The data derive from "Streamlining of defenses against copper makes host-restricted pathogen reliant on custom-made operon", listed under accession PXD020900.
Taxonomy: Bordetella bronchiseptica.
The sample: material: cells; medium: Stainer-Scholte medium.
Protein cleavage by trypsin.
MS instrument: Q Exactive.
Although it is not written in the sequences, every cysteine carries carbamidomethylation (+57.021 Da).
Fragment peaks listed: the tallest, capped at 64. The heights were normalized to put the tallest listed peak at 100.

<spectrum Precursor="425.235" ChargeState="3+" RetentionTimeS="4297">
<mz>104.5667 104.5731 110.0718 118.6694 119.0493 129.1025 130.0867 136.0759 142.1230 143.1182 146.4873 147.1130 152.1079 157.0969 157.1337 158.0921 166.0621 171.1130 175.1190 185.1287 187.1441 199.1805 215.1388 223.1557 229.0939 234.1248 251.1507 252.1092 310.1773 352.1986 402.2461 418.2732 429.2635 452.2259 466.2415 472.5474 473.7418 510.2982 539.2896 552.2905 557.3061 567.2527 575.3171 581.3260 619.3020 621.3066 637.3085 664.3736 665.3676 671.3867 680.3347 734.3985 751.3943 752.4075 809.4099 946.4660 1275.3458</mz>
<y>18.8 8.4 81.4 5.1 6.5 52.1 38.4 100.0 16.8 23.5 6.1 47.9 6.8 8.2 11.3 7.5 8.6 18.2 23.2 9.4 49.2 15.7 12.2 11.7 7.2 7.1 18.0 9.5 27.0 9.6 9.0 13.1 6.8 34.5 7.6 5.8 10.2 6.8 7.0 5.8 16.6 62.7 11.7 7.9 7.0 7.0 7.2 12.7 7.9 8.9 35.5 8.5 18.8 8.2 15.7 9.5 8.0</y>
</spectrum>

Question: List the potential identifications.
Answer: ITLHNNASLYK
ID confidence: very high, 99%
Lower-ranked matches: none found

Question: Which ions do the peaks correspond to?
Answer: 110.0718 = immonium H; 129.1025 = y1-H2O; 130.0867 = y1-NH3; 136.0759 = immonium Y; 147.1130 = y1; 187.1441 = a2; 215.1388 = b2; 310.1773 = y2; 352.1986 = internal TLH; 466.2415 = internal TLHN; 473.7418 = y8^2; 510.2982 = y4; 581.3260 = y5; 809.4099 = y7; 946.4660 = y8

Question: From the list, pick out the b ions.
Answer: b2.

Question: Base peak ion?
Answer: The annotation at m/z 136.0759 is immonium Y, which stands for the immonium ion of tyrosine.

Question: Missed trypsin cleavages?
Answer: None were missed.

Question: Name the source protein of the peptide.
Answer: ABC transporter, substrate-binding protein, family 7 (L490_2801, A0ABR4RL34), residues 72 to 82.